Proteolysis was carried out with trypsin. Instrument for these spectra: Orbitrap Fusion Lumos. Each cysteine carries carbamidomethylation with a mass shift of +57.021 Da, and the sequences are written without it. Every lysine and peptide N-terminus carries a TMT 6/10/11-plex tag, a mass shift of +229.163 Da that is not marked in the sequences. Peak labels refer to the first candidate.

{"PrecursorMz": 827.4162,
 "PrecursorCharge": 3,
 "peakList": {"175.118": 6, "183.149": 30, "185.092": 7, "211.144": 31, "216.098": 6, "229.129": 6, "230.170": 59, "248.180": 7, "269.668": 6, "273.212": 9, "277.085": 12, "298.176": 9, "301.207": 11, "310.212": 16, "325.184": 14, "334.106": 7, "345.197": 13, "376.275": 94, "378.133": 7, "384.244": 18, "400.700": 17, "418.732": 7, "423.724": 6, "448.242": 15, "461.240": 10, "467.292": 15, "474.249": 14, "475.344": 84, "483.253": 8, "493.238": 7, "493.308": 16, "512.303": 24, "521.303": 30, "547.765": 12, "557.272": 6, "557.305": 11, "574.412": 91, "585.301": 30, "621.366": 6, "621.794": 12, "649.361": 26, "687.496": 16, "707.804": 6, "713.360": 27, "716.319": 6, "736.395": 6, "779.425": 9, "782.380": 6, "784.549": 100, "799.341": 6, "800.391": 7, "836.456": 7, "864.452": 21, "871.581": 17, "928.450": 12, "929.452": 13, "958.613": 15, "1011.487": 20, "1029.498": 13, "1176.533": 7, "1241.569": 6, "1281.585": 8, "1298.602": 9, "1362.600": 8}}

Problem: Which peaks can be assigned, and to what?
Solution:
int(PI-CO): 183.149
int(SP): 185.092
int(PI): 211.144
int(QS): 216.098
whole tag: 230.170
a1: 273.212
int(M[+15.9949]E): 277.085
int(SPI): 298.176
b1: 301.207
int(PIV): 310.212
int(M[+15.9949]EG): 334.106
y1: 376.275
int(TM[+15.9949]E): 378.133
b2-CH4SO: 384.244
b5²⁺: 400.700
b2: 448.242
y2: 475.344
b3-CH4SO: 521.303
a3: 557.305
y3: 574.412
b3: 585.301
b4-CH4SO: 649.361
y4: 687.496
b4: 713.360
b5-CH4SO: 736.395
b5-H2O: 782.380
y5: 784.549
b5: 800.391
b6-CH4SO: 864.452
y6: 871.581
b6: 928.450
b6 isotope: 929.452
y7: 958.613
b7-H2O: 1011.487
b7: 1029.498
b8: 1176.533
b10-CH4SO: 1298.602
b10: 1362.600

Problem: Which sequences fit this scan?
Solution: AM[+15.9949]HQSQTM[+15.9949]EGCSSPIVVK, near certain, 99%